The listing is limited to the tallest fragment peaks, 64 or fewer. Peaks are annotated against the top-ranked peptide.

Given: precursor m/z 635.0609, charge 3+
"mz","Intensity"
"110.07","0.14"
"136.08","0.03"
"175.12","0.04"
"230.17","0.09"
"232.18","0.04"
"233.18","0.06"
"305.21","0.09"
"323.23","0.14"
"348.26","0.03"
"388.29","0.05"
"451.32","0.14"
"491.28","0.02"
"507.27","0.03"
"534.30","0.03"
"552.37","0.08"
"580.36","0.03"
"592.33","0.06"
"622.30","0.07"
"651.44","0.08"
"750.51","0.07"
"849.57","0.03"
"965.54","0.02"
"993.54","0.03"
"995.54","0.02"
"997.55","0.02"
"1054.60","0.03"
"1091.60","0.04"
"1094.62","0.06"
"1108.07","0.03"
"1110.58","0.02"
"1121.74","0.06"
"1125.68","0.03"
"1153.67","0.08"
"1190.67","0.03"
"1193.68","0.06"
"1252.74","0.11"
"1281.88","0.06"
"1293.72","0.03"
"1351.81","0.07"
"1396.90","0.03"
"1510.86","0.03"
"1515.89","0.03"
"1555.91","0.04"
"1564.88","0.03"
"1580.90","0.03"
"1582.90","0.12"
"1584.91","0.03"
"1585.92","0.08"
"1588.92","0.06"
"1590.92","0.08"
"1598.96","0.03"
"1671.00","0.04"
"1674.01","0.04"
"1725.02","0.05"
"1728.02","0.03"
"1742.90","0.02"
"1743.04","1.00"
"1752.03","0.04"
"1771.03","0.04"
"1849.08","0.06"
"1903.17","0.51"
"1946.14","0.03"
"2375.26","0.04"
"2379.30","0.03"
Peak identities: [(451.32, "y1"), (552.37, "y2"), (651.44, "y3"), (750.51, "y4"), (849.57, "y5"), (1281.88, "y6"), (1396.90, "y7"), (507.27, "b2"), (622.30, "b3"), (1054.60, "b4"), (1153.67, "b5"), (1252.74, "b6"), (1351.81, "b7"), (1125.68, "a5"), (1903.17, "precursor"), (305.21, "whole tag")]
Peptide candidates:
- [+304.2071]-SDDK[+304.2071]VVVTK[+304.2071], 99%
PTMs: a TMTpro tag on the N-terminus, a TMTpro tag on K4 and a TMTpro tag on K9
Mass error: +0.1 ppm
Matched intensity: 33%
Bond coverage: 7 of 8
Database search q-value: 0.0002
Protein: Neurofilament medium polypeptide (Nefm, P12839)
Organism: Rattus norvegicus
Precursor neutral mass: 1902.161 Da
Stretches of unproven order: S1-D2

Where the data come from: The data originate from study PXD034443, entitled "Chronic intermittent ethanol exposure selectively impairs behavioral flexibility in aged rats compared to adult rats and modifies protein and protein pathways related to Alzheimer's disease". Sample species: Rattus norvegicus. Recorded for this sample: material: hippocampus; time: aged (70 weeks old at start); tmt mix: ethanol gavage and water gavage rats; fraction: 9. The peptides come from proteins digested with trypsin. Tandem mass spectra were obtained on Q Exactive HF.